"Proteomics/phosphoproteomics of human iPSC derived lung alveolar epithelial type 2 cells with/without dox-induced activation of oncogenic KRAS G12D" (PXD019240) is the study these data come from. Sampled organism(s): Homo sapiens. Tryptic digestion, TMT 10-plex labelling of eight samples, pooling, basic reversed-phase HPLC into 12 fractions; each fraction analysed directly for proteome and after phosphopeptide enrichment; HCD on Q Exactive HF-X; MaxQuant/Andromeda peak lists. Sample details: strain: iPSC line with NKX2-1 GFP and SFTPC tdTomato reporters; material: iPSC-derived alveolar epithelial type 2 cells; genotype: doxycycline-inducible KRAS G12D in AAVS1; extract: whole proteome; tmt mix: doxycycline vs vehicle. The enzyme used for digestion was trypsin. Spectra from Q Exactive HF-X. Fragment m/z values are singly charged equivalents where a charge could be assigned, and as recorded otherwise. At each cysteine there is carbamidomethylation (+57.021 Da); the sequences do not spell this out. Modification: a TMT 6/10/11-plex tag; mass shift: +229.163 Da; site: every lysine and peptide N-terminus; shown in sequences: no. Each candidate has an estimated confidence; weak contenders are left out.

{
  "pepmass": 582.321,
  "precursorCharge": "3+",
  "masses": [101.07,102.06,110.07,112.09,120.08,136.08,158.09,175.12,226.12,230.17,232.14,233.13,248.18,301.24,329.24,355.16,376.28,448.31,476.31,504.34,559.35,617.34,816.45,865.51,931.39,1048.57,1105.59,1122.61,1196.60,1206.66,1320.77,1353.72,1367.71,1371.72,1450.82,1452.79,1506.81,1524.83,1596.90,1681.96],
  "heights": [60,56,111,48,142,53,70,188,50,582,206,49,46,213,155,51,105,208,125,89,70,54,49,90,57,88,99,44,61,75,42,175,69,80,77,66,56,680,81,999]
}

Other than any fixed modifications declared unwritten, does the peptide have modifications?
Yes, modified as follows: oxidation on M3.

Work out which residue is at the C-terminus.
It is arginine (R).

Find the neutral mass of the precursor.
That works out to 1743.941 Da: (m/z − 1.00728) × 3.

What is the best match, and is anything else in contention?
VFM[Oxidation]QEFKEGR [confident]

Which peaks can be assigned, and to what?
  175.12 y1
  232.14 y2
  865.51 y5
  1122.61 y7
  329.24 b1
  476.31 b2
  158.09 y1-17
  1105.59 y7-17
  559.35 b3-64
  816.45 b5-64
  1320.77 b7-64
  301.24 a1
  448.31 a2
  101.07 Imm-Q
  102.06 Imm-E
  112.09 Imm-R-17
  120.08 Imm-F
  230.17 whole tag